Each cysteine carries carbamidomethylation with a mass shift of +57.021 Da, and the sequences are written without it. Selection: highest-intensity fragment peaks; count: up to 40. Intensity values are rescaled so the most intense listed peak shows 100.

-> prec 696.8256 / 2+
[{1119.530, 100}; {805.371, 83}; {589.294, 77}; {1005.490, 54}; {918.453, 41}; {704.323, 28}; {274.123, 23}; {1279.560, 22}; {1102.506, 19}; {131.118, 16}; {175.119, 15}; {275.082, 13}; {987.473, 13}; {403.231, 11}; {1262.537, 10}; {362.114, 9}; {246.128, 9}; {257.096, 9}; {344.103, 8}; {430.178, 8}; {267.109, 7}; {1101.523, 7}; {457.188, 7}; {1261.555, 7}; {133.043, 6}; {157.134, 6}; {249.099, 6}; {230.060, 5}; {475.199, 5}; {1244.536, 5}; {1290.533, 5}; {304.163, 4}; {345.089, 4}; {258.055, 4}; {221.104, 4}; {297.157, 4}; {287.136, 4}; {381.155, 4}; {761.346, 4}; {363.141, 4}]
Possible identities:
1) ICNSLTDGEVER 0.99
Modifications: only the fixed ones; Monoisotopic mass: 1391.6351 Da; Error: +1.1 ppm; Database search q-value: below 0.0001; Protein match: Mitochondrial-processing peptidase subunit beta (g.26414, A0A1B6GLP2); Position in protein: 372-383; Measured neutral mass: 1391.637 Da; Order not fixed by the main ion series: G8-E9
What each peak is: 1119.53 is y10 | 805.37 is y7 | 589.29 is y5 | 1005.49 is y9 | 918.45 is y8 | 704.32 is y6 | 274.12 is b2 | 1279.56 is y11 | 1102.51 is y10-17 | 175.12 is y1 | 275.08 is internal CN | 987.47 is y9-18 | 403.23 is y3 | 1262.54 is y11-17 | 362.11 is internal CNS | 246.13 is a2 | 344.10 is internal CNS-18 | 1101.52 is y10-18 | 457.19 is b4-18 | 1261.56 is y11-18 | 133.04 is imm. C(cam) | 475.20 is b4 | 304.16 is y2 | 287.14 is y2-17

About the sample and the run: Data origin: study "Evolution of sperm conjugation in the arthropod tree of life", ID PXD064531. Sample details: organism: Cuerna striata; material: spermatostyles (pooled from several males); extract: SDS-PAGE gel slice, in-gel tryptic digest; fraction: gel slice 3. The enzyme used for digestion was trypsin. Acquired on Orbitrap Fusion Lumos.